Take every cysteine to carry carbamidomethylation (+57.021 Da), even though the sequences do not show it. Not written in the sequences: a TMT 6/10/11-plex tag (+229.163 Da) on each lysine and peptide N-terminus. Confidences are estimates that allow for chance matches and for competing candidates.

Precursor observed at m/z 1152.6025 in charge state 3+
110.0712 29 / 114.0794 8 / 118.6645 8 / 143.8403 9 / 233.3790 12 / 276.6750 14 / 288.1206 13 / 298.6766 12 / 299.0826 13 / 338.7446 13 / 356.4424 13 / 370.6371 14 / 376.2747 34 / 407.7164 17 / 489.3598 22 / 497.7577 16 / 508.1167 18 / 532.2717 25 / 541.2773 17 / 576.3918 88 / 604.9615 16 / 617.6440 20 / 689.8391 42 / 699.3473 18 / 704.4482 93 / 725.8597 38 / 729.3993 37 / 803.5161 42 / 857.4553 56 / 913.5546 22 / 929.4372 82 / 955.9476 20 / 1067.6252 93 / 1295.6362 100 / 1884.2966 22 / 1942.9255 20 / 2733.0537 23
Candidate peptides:
- QELEQHSVDTASTSDAVTFITYVQSLK (90%)
PTMs: only the fixed ones; Molecular formula: C146[13C]8H245N35[15N]2O52; Precursor error: -0.5 ppm; Intensity explained: 74%; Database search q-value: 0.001; Protein's organism: Homo sapiens; Neutral mass: 3454.786 Da; Stretches of unproven order: Q1-E4, V8-D9, T10-D15, A16-I20, T21-Y22
What each peak is:
  1295.6362 b9
  1067.6252 y7
  704.4482 y4
  576.3918 y3
  929.4372 b15^2
  857.4553 b5
  689.8391 b10-H2O^2
  803.5161 y5
  725.8597 b11-NH3^2
  729.3993 b4
  376.2747 y1
  110.0712 imm(H)
  532.2717 b7-H2O^2
  489.3598 y2
  955.9476 b16-H2O^2
  541.2773 b7^2
  497.7577 b6^2
  288.1206 internal DTA

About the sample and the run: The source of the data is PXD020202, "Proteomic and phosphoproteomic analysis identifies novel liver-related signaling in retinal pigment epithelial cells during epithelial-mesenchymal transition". Species: Homo sapiens. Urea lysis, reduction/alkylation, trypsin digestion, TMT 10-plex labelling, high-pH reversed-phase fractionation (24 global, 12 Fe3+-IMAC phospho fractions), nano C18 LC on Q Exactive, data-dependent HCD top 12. The proteins were cleaved with trypsin. The experiment used Q Exactive as its mass spectrometer. Multiply charged fragments may be listed at their singly charged m/z, since the data were charge-deconvoluted.